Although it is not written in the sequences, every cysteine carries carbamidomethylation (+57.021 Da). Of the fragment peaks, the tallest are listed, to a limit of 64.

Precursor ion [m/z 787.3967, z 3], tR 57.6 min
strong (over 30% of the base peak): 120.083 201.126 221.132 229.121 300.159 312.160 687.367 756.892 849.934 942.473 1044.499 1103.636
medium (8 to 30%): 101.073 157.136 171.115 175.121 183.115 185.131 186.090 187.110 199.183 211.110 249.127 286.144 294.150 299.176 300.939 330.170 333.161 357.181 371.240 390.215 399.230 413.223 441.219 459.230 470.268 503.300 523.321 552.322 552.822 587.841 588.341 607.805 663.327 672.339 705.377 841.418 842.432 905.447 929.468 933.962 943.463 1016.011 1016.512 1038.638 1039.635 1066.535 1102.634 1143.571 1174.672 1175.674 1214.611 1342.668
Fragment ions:
imm(Q): 101.073
imm(F): 120.083
internal GL: 171.115
y1: 175.121
internal GQ: 186.090
a2: 201.126
b2-H2O: 211.110
internal TF-CO: 221.132
b2: 229.121
internal TF: 249.127
internal AVD: 286.144
internal GLQ: 299.176
b3-H2O: 312.160
b3: 330.170
internal FGQ: 333.161
y3: 390.215
b4-H2O: 459.230
y4: 503.300
y10^2: 607.805
y11-NH3^2: 663.327
y5-H2O: 687.367
y5: 705.377
y13^2: 756.892
y14-NH3^2: 841.418
y6: 842.432
y14^2: 849.934
y15-NH3^2: 905.447
y7: 929.468
y16-NH3^2: 933.962
y16^2: 942.473
y17^2: 1016.011
y17^2 M+1: 1016.512
y8: 1044.499
y18^2: 1066.535
y9: 1143.571
y10: 1214.611
y11: 1342.668
Possible sequences:
1) EVTFGQWGLQAVDSHW[Oxidation]ITNR [fairly confident, 90%]
PTMs: oxidation on W16; Chemical formula: C106H154N30O32; Error: +14.3 ppm; Share of listed intensity explained: 64%; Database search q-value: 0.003; Species: Carnobacterium divergens; Precursor neutral mass: 2359.168 Da; Order not shown by the fragments: E1-V2, G5-Q6, G8-L9, T18-N19

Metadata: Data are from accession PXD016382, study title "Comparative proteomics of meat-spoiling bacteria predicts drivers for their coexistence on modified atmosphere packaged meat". Experimental condition: material: bacterial cells; medium: meat simulation medium; time: exponential growth phase. Digestion of the proteins employed trypsin. Acquired on Q Exactive HF-X with HCD.